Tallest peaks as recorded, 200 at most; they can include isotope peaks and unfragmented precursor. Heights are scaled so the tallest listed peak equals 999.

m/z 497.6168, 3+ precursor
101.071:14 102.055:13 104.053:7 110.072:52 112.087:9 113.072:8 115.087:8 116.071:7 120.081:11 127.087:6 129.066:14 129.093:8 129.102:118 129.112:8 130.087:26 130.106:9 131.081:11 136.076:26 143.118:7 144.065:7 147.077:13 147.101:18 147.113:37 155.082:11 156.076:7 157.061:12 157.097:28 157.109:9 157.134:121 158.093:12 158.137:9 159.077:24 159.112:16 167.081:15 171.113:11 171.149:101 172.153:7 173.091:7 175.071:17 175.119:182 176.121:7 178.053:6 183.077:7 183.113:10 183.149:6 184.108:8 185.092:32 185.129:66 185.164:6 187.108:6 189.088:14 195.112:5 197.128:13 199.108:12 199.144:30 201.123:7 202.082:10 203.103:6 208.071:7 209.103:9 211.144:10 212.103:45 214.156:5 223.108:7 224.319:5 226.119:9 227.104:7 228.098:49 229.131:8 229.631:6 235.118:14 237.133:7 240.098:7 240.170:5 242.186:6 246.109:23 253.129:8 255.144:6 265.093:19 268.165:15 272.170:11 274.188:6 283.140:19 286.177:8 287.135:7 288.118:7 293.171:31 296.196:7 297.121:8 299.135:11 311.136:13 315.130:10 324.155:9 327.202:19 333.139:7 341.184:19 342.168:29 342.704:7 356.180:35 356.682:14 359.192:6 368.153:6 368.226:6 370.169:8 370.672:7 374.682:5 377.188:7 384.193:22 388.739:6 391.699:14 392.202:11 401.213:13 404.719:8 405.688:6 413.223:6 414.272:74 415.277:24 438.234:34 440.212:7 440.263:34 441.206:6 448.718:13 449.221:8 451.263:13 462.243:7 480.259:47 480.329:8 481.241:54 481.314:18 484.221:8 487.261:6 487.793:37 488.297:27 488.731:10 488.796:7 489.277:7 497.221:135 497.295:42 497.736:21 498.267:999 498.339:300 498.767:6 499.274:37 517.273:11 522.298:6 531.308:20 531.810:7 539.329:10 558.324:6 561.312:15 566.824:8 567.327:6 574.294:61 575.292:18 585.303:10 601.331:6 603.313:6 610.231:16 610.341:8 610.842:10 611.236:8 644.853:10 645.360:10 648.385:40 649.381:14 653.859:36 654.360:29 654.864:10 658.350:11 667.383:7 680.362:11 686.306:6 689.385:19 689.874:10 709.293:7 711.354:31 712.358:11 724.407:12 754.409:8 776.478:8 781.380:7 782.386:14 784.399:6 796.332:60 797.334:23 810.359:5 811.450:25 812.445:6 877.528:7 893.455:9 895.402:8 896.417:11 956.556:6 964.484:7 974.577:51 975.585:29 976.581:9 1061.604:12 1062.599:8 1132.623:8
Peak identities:
147.11  y_1+ +K
159.11  y_3++ +GL
414.27  y_4+ +P
648.39  y_6+ +PH
776.48  y_7+ +K
388.74  y_7++
877.53  y_8+ +T
974.58  y_9+ +P
487.79  y_9++
1061.60  y_10+ +S
531.31  y_10++
566.82  y_11++ +A
610.34  y_12++ +S
653.86  y_13++ +S
689.39  y_14++ +A
185.13  b_2+ +LA
359.19  b_4+ +SS
129.10  y_1-H2O+
130.09  y_1-NH3+
242.19  y_2-H2O+
956.56  y_9-H2O+
522.30  y_10-H2O++
601.33  y_12-H2O++
644.85  y_13-H2O++
341.18  b_4-H2O+
413.22  b_9-H2O++
462.24  b_10-NH3++
157.13  a_2+
228.10  int(ASS-H2O)
246.11  int(ASS)
268.17  int(PGL)
327.20  int(PTK)
333.14  int(SSAS)
561.31  int(PTKPH)
110.07  imm. H
130.11  y_1-H2O+ M+1
158.14  a_2+ M+1
415.28  y_4+ M+1
488.30  y_9++ M+1
488.80  y_9++ M+2
531.81  y_10++ M+1
567.33  y_11++ M+1
610.84  y_12++ M+1
645.36  y_13-H2O++ M+1
654.36  y_13++ M+1
654.86  y_13++ M+2
975.59  y_9+ M+1
976.58  y_9+ M+2
1062.60  y_10+ M+1
Peptide candidates:
#1 LASSASPTKPHPGLK | confident, 99%
Modifications: none
Theoretical neutral mass: 1489.8253 Da
Precursor error: +2.2 ppm
Cleavages seen: 12 of 14
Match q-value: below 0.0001
Species: Chlamydomonas reinhardtii
Measured neutral mass: 1489.829 Da
Order not fixed by the main ion series: P10-H11, G13-L14

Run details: Taxonomy: Chlamydomonas reinhardtii. Cilia isolated by pH shock deciliation and sucrose gradient; RIPA lysis, acetone precipitation, reduction/alkylation, trypsin digestion in SDC; nano-LC C18 (EASY-nLC1200) on Q Exactive HF-X, DDA top 20 HCD; label-free quantification. Sample conditions: strain: 21gr (CC-1690, mt+); genotype: wild type; material: cilia. Digestion enzyme: trypsin. Fragmentation used: HCD.